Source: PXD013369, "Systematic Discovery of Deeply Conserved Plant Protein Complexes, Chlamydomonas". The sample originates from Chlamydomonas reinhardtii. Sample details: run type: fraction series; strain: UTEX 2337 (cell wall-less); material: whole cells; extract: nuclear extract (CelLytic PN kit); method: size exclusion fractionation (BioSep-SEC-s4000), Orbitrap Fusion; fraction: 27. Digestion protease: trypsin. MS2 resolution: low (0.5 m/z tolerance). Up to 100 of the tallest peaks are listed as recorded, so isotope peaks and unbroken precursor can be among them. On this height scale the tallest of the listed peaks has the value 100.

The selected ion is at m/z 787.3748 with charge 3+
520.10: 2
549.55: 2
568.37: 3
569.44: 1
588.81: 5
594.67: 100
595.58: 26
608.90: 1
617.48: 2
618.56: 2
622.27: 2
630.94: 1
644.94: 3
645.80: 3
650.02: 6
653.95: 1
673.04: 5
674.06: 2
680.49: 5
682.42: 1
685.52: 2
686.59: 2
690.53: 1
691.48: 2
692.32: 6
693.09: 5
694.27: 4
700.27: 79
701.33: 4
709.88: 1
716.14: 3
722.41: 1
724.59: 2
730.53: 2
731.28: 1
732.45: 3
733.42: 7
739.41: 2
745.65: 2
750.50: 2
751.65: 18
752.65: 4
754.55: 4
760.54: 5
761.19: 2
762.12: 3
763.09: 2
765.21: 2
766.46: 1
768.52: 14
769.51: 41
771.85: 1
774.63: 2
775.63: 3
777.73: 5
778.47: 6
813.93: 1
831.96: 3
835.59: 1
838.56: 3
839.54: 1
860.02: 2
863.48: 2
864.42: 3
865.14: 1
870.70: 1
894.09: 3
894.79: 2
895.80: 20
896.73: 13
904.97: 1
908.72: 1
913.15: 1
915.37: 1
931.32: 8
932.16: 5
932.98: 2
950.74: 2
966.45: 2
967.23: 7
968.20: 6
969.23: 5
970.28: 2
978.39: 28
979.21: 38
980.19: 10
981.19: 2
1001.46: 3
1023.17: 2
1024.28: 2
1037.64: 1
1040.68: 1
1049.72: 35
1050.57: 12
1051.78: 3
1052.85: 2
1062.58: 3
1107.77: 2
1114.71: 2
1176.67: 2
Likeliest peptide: VYPDVC[Carbamidomethyl]EKAPAEYSAYEQLK
Reliability: 0.99
Modified residues: carbamidomethylation on C6; Elemental formula: C106H158N24O35S; Theoretical neutral mass: 2359.1042 Da; Error: -0.7 ppm; Bonds covered: 7 of 19; Species: Chlamydomonas reinhardtii; Measured neutral mass: 2359.103 Da
Interpreted peaks: 751.65 y6, 838.56 y7 +S, 1001.46 y8 +Y, 685.52 y12(2+), 894.09 y15(2+) +C[Carbamidomethyl]EK, 1049.72 y18(2+) +PDV, 700.27 y18(3+), 1062.58 b9, 733.42 y6-18, 978.39 b17-17(2+) or b17-18(2+), 752.65 y6 iso1, 839.54 y7 iso1